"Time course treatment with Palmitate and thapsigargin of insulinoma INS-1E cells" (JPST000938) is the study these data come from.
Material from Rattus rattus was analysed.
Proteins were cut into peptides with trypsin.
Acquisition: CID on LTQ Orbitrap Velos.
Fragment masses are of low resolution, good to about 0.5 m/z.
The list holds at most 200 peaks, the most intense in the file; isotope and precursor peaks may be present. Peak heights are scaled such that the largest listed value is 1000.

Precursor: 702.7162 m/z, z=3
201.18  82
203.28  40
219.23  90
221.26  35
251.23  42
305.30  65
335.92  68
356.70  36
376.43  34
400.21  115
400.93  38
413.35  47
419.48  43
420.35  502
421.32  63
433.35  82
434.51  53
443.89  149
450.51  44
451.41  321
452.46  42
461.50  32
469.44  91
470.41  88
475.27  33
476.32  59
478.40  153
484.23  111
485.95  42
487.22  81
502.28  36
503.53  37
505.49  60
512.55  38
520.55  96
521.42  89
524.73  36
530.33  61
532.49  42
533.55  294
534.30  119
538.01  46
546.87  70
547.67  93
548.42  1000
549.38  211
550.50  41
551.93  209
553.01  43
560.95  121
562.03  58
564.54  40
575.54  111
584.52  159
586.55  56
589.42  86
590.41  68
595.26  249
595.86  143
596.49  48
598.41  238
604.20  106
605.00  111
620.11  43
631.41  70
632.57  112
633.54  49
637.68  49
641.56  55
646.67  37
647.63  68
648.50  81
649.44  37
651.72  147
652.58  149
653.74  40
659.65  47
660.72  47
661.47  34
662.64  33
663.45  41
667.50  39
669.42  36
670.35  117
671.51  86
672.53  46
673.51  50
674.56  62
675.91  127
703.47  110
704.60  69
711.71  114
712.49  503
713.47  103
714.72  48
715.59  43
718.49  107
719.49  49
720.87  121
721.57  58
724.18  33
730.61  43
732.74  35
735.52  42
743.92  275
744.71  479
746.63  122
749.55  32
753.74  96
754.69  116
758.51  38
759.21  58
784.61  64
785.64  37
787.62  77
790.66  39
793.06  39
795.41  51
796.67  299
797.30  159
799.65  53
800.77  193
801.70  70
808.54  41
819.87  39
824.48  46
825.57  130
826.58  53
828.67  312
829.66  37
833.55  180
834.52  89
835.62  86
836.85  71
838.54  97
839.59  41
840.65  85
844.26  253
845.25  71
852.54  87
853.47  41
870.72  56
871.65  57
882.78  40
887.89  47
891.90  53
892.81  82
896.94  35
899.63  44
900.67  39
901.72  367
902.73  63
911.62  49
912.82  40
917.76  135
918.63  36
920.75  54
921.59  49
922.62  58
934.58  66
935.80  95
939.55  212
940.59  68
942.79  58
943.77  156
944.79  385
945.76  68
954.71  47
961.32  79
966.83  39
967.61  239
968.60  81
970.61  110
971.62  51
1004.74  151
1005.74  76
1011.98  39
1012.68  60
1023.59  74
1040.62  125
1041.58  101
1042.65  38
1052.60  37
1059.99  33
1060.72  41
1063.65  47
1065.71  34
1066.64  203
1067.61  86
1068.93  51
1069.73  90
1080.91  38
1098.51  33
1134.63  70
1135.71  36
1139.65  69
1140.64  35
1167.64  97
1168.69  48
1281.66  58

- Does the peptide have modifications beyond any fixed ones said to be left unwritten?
  Yes, list acetylation on the N-terminus, an iTRAQ 8-plex tag on K3, oxidation on M11 and an iTRAQ 8-plex tag on K12.

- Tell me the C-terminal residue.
  K, that is, lysine.

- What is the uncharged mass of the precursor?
  Mass (neutral) 2105.127 Da, computed as (m/z − 1.00728) × 3.

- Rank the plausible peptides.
  (ac)-SEK(itraq8)FEVTNLNM(ox)K(itraq8), probability 99%

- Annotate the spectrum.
  y3 (712.49) | y1 (451.41) | b11++ (828.67) | b5 (967.61) | y2 (598.41) | y5 (939.55) | b6 (1066.64) | b7++ (584.52) | y4 (825.57) | y6 (1040.62) | b8-H2O++ (632.57) | b7-H2O++ (575.54) | y3 M+1 (713.47) | y6 M+1 (1041.58) | b4 (838.54) | b7 (1167.64) | b6 M+1 (1067.61) | y1-H2O (433.35) | b5 M+1 (968.60) | y5 M+1 (940.59) | b8 (1281.66) | y4 M+1 (826.58) | b7 M+1 (1168.69) | y1 M+1 (452.46) | b4 M+1 (839.59) | a3 (663.45)

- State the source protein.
  Galectin-2 (Lgals2, Q9Z144, Rattus norvegicus), residues 2 to 13.

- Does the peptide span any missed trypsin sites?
  1 missed, following K3.

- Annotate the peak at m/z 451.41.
  m/z 451.41 = y1; the last residue (K), charge 1+.

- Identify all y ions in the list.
  y1, y2, y3, y4, y5 and y6.